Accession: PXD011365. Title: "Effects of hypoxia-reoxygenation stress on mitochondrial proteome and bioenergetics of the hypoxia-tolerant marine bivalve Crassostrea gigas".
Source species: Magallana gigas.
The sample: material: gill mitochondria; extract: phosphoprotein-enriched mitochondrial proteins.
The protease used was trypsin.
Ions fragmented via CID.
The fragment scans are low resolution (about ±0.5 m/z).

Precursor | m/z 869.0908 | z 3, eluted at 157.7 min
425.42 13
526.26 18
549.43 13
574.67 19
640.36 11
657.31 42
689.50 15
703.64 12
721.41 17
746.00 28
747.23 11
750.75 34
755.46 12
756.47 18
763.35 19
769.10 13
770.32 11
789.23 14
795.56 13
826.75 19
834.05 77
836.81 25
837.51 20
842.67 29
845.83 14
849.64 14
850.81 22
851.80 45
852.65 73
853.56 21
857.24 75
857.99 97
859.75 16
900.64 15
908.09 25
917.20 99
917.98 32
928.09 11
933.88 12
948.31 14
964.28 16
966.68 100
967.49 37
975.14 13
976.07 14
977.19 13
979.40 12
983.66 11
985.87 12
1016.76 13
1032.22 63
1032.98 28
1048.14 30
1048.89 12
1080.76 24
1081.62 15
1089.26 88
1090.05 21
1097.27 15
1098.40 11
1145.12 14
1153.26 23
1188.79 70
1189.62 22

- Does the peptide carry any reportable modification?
  No reportable modification.

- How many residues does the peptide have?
  Residue count: 23.

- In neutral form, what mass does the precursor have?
  2604.251 Da, where the mass equals 3 times (m/z − 1.00728).

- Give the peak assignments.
  y17²⁺ at 966.68, y16²⁺ at 917.20, y19²⁺ at 1089.26, y15²⁺ at 852.65, y21²⁺ at 1188.79, y18²⁺ at 1032.22, b6-NH3 at 657.31, y13²⁺ at 746.00, y20²⁺ at 1153.26, b5-NH3 at 526.26, y6 at 721.41, y8 at 964.28, y12²⁺ at 689.50, y7 at 849.64, y14²⁺ at 795.56, y7²⁺ at 425.42

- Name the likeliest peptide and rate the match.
  QTAQNMVENVLNDAIDKVESMQK (firm)